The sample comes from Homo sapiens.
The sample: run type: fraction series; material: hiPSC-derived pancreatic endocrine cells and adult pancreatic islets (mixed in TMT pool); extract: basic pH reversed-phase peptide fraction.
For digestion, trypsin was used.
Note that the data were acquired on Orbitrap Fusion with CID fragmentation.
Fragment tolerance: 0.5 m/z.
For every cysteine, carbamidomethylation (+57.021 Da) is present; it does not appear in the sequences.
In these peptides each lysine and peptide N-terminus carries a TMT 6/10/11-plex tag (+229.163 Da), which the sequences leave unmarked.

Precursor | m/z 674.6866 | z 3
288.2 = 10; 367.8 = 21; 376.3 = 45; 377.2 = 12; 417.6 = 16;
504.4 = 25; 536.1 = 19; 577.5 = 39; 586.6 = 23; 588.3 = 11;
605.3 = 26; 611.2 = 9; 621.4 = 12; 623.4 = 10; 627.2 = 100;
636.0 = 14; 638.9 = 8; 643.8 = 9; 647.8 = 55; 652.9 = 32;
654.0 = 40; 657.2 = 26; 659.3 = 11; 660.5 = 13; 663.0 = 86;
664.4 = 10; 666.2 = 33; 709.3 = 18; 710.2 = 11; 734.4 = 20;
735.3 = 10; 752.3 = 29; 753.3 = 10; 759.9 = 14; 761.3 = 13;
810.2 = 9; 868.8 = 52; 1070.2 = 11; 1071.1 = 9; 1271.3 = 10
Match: M(ox)NFGDFLTVM(ox)TQK, secure
Chemical formula: C84[13C]8H146N18[15N]2O26S2
Theoretical neutral mass: 2021.0368 Da
Error: +0.6 ppm
Matched intensity: 40%
Backbone bonds with an ion: 7 of 12
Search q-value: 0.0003
Protein match: Centrin-2 (CETN2, P41208)
Taxon: Homo sapiens
Precursor neutral mass: 2021.038 Da
Order taken from the database: M1-G4, D5-L7
Fragment annotation: 376.3 = y1, 504.4 = y2, 536.1 = b7(2+), 577.5 = b8-H2O(2+), 586.6 = b8(2+), 605.3 = y3, 621.4 = b3-NH3, 627.2 = b9-H2O(2+), 636.0 = b9(2+), 664.4 = y9(2+), 709.3 = b10(2+), 734.4 = y4-H2O, 735.3 = y4-H2O 13C, 759.9 = b11(2+)